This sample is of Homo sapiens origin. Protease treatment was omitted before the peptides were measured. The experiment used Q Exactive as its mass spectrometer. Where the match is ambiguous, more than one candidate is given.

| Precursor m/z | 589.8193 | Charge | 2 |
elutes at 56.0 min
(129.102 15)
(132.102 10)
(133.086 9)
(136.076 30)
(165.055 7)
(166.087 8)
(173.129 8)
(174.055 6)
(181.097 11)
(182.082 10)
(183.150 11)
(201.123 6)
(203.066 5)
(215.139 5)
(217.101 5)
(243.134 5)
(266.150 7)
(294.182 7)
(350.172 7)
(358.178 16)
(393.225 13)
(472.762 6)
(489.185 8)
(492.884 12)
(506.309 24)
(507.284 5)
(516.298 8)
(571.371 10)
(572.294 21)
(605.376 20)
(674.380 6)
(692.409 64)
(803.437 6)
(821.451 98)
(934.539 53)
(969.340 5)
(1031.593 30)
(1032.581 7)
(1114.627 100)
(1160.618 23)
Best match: M[Oxidation]PIESVIARF
Probability: 99%
Molecular formula: C53H87N13O15S
Calculated monoisotopic mass: 1177.6165 Da
Precursor mass error: +6.4 ppm
Bond coverage: 8 of 9
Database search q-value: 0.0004
Protein match: Protein ABHD18 (ABHD18, Q0P651)
Precursor neutral mass: 1177.624 Da
Peak identities:
y1	166.087
y3	393.225
y4	506.309
y5	605.376
y6	692.409
y7	821.451
y8	934.539
y9	1031.593
y9²⁺	516.298
b3	358.178
y7-H2O	803.437
b2-CH4SO	181.097
b3-CH4SO	294.182
a2	217.101
internal-IE-CO	215.139
internal-IE	243.134